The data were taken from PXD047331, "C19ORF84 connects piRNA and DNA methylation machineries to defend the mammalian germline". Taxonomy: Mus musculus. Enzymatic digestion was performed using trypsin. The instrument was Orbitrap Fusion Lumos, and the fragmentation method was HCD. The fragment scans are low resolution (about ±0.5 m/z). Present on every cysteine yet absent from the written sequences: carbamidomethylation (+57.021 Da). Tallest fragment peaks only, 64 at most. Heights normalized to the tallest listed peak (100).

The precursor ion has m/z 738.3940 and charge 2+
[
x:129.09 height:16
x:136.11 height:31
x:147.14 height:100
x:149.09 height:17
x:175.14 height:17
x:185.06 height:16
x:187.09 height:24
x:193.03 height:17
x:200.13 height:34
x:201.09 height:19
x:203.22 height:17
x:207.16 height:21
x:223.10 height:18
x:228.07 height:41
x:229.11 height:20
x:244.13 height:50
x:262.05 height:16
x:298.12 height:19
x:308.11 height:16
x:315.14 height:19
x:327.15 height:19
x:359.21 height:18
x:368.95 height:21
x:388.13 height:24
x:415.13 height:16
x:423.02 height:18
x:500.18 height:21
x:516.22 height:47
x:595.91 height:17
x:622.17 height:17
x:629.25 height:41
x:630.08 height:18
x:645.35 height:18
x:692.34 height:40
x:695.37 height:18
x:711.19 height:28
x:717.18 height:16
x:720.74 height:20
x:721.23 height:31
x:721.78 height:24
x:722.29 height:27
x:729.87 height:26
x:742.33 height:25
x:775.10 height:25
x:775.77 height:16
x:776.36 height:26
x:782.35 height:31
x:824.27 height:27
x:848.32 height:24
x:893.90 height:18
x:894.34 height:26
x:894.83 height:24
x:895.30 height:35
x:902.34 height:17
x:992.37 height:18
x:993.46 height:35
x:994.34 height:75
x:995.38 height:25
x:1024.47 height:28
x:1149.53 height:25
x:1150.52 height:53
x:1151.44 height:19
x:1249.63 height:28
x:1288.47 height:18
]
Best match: NIVGVVLACNNFR
Chance of being right: 90%
Modified residues: only the fixed ones
Elemental formula: C64H106N20O18S
Calculated mass: 1474.7715 Da
Error: +1.3 ppm
Share of listed intensity explained: 15%
From protein: Methionine synthase (Mtr, A6H5Y3)
Residues: 778-790
Precursor neutral mass: 1474.773 Da
Order not fixed by the main ion series: N1-I2, G4-V5, A8-F12
Fragment assignments: y1 (175.14), a2 (200.13), b2 (228.07), b3 (327.15), y5-18 (692.34), b7 (695.37), y7 (894.34), y8 (993.46), y10 (1149.53)